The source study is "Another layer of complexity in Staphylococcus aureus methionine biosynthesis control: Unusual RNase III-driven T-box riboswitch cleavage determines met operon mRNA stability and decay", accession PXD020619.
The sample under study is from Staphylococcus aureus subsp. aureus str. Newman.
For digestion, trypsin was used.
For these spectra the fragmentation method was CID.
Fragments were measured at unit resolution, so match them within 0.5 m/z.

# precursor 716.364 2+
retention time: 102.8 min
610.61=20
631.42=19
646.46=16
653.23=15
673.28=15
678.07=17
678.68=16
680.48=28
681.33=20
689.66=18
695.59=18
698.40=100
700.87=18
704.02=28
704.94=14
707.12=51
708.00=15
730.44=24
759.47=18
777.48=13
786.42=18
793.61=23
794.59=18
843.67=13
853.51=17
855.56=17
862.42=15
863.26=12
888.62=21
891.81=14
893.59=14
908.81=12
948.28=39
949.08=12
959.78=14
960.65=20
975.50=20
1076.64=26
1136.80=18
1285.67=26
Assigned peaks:
y5 646.46
y6 759.47
y7 888.62
y8 975.50
y9 1076.64
b6 673.28
b7 786.42
b11 1285.67
parent-H2O++ 707.12
Call: [Delta:H(2)C(2)]-DLTTSEIEEQIK
P(correct): 85%
Alternatives: other (prob. 15%)
Matched intensity: 25%
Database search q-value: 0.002
Source protein: Large ribosomal subunit protein uL29 (rpmC, P66172)
Protein positions: 8-19
Species: Staphylococcus aureus
Measured neutral mass: 1430.713 Da